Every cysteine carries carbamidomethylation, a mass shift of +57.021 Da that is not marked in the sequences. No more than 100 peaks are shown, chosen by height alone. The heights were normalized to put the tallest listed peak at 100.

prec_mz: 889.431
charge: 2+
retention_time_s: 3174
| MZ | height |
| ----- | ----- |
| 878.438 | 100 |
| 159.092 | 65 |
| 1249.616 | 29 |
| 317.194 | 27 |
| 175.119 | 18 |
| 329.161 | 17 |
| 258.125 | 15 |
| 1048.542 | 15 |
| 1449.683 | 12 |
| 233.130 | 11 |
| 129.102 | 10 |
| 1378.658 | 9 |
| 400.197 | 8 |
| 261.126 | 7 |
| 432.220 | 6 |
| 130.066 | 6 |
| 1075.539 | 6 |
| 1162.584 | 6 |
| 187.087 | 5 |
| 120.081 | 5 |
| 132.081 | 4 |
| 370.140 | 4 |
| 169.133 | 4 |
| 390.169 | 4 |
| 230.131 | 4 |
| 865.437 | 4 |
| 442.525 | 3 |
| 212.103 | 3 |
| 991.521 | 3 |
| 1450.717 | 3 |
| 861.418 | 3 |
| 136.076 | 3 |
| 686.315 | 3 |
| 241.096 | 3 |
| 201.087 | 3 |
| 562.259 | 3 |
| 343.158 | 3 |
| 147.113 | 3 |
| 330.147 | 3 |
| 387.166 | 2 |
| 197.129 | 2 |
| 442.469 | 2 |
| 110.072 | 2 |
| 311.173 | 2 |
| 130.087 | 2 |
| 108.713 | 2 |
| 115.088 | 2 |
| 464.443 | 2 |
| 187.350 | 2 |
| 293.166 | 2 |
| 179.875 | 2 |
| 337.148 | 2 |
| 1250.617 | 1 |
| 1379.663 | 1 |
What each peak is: {"878.438": "y8", "159.092": "imm(W)", "1249.616": "y12", "317.194": "y3", "175.119": "y1", "329.161": "b3", "258.125": "internal AW", "1048.542": "y10", "233.130": "internal PY-CO", "1378.658": "y13", "400.197": "b4", "261.126": "internal PY", "432.220": "y4", "1162.584": "y11", "230.131": "internal AW-CO", "991.521": "y9", "861.418": "y8-NH3", "136.076": "imm(Y)", "201.087": "internal AE", "387.166": "internal WAE", "115.088": "a2", "1250.617": "y12 iso1", "1379.663": "y13 iso1"}
Match: AAWAESNGLPYSVDAAR
Posterior probability: 0.98
Alternative assignments: -
Mods: none | Explained intensity: 76% | Protein: Cyclohex-1-ene-1-carbonyl-CoA dehydrogenase (bcd, A0A0B7GY05) | Measured neutral mass: 1776.847 Da | Order not fixed by the main ion series: A1-W3, P10-V13

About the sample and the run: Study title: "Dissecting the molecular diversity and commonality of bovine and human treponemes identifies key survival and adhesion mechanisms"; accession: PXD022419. Experimental condition: material: cell pellet. Protease for the digest: trypsin. Run on Q Exactive.